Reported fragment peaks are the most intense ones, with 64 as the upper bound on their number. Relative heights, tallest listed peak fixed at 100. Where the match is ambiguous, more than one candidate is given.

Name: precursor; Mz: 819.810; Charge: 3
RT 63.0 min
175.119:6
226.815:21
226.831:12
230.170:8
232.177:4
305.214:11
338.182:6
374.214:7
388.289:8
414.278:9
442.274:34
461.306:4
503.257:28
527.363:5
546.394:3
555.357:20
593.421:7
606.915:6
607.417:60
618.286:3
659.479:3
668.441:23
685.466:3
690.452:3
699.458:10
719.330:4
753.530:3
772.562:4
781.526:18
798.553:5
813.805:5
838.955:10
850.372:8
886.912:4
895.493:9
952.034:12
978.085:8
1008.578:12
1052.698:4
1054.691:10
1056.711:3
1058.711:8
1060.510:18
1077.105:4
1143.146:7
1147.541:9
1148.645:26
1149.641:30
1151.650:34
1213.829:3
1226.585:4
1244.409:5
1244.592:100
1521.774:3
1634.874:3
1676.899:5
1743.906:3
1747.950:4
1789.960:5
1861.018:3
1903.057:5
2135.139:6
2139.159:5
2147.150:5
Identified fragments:
y1+: 175.119
intact tag: 305.214
y3+: 374.214
a1+: 414.278
b1+: 442.274
y4+: 503.257
a2+: 527.363
int(LK(+304.21)): 546.394
b2+: 555.357
b5++: 607.417
y5+: 618.286
int(LLK(+304.21)): 659.479
b3+: 668.441
b7-H2O++: 690.452
b7++: 699.458
y6+: 719.330
a4+: 753.530
int(ILLK(+304.21)): 772.562
b4+: 781.526
parent-H2O+++: 813.805
y12++: 838.955
y7+: 850.372
y13++: 895.493
y14++: 952.034
b12++: 978.085
y15++: 1008.578
y9+: 1060.510
y10+: 1147.541
b5+: 1213.829
y11-H2O+: 1226.585
y11+: 1244.592
y12+: 1676.899
y14+: 1903.057
Rank 1: (+304.21)-HILLK(+304.21)PSPIMTDEQAR
Estimated confidence: near certain
Close rivals: none close
Elemental formula: C97[13C]14H187N25[15N]4O30S | Calculated mass: 2456.4070 Da | Bonds covered: 13 of 15 | Residues the ladder does not order: P8-I9, Q14-A15

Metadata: Digestion enzyme: trypsin. Measured on Orbitrap Fusion Lumos.